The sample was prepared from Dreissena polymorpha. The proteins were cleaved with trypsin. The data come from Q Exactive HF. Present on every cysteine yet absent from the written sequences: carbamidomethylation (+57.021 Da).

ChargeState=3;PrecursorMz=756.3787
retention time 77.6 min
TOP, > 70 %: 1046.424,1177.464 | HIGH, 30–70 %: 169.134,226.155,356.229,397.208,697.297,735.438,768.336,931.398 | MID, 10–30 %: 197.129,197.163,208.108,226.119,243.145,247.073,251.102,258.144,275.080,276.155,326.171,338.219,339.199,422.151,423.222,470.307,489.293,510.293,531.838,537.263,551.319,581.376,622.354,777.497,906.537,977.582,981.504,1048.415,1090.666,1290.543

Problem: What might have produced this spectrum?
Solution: KNLPKPVDALMEYACNFEK
Certainty: very strong, 99%

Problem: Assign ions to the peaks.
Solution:
226.119 b2-NH3
243.145 b2
258.144 y2-H2O
276.155 y2
338.219 b3-H2O
339.199 b3-NH3
356.229 b3
422.151 internal CNF
423.222 y3
537.263 y4
581.376 b5
697.297 y5
768.336 y6
777.497 b7
931.398 y7

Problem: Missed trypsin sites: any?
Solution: 1 missed: after K1.